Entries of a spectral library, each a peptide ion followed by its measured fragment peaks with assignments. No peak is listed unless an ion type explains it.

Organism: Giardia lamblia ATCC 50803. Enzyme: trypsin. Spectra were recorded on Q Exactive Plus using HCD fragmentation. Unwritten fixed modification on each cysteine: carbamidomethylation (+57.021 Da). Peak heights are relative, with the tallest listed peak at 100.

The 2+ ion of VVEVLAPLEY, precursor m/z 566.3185
182.081 [100] = y1;
293.112 [63] = y2-H2O;
86.097 [50] = imm. L/I;
136.076 [50] = imm. Y;
171.149 [40] = a2;
328.186 [38] = b3;
340.187 [37] = internal PLE;
199.144 [36] = b2;
102.055 [33] = imm. E;
211.144 [29] = internal PL;
521.260 [28] = y4;
183.149 [26] = internal PL-CO;
611.376 [26] = b6;
427.255 [20] = b4;
84.045 [13] = imm. E-H2O;
441.271 [13] = internal VEVL;
229.118 [12] = internal VE;
540.339 [12] = b5;
411.223 [11] = internal APLE;
243.133 [11] = internal LE;
284.196 [9] = internal VLA;
342.202 [8] = internal EVL;
282.180 [6] = internal LAP;
592.296 [6] = y5;
169.097 [6] = internal AP;
708.422 [5] = b7;
324.191 [5] = internal EVL-H2O;
213.160 [5] = internal VL;
201.123 [4] = internal VE-CO;
215.138 [4] = internal LE-CO;
185.129 [3] = internal LA;
583.381 [3] = a6;
141.102 [2] = internal AP-CO;
503.251 [2] = y4-H2O;
157.133 [2] = internal LA-CO;
821.512 [1] = b8;
424.206 [1] = y3
Posterior probability: 0.99

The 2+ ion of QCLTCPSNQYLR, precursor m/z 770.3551
877.453 [100] = y7;
761.350 [47] = parent-H2O^2;
289.096 [41] = b2;
1037.486 [41] = y8;
1138.532 [33] = y9;
1251.616 [25] = y10;
272.069 [23] = b2-NH3;
187.144 [20] = internal LT-CO;
175.119 [20] = y1;
136.076 [19] = imm. Y;
486.202 [18] = b4-NH3;
133.043 [18] = imm. C(cam);
402.180 [15] = b3;
215.139 [15] = internal LT;
385.153 [14] = b3-NH3;
271.086 [14] = b2-H2O;
519.250 [8] = y8^2;
197.128 [7] = internal LT-H2O;
485.215 [7] = b4-H2O;
244.074 [7] = internal TC-H2O;
262.085 [6] = internal TC;
451.267 [6] = y3;
439.229 [6] = y7^2;
780.395 [6] = y6;
384.169 [5] = b3-H2O;
246.127 [5] = internal CL-CO;
579.322 [5] = y4;
693.361 [5] = y5;
274.122 [4] = internal CL
Posterior probability: 0.99